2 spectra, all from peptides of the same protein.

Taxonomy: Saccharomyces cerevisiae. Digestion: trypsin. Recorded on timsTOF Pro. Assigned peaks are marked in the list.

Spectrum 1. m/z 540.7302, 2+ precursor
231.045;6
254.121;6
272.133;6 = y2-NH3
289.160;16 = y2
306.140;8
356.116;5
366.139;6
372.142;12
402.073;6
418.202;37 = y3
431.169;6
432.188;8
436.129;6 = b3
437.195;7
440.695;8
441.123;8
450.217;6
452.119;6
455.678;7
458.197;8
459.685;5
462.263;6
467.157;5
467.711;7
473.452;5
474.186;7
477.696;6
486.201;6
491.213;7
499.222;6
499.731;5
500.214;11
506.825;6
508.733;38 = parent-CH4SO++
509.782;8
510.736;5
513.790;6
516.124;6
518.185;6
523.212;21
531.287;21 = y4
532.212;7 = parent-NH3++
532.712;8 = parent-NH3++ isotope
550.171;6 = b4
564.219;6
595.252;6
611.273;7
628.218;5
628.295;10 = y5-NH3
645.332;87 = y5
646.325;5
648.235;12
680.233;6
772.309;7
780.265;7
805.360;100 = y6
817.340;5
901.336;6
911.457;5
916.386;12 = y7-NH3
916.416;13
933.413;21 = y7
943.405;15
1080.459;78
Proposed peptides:
- M(+15.99)QC(+57.02)NLENR (99%)

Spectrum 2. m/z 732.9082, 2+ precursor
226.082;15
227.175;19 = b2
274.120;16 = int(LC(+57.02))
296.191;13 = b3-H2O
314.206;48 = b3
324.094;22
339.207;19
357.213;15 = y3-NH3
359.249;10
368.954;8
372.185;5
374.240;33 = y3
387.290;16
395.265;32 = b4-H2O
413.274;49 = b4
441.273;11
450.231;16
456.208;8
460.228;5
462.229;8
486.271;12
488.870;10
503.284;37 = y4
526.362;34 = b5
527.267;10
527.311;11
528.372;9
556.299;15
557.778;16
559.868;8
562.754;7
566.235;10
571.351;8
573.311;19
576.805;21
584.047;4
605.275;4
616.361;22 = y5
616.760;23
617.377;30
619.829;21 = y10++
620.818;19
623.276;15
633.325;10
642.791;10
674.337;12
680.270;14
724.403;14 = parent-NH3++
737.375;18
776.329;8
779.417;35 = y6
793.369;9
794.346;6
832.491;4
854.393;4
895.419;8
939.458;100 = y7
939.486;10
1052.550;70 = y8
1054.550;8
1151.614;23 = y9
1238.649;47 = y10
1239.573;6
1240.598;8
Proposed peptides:
- LISVLC(+57.02)YLENLK (99%)

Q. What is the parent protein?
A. MAP-homologous protein 1 (MHP1, P43638).

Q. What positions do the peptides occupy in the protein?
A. MQCNLENR (782-789), LISVLCYLENLK (920-931).

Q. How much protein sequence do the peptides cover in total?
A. covered=20; length=1398 residues; coverage=1%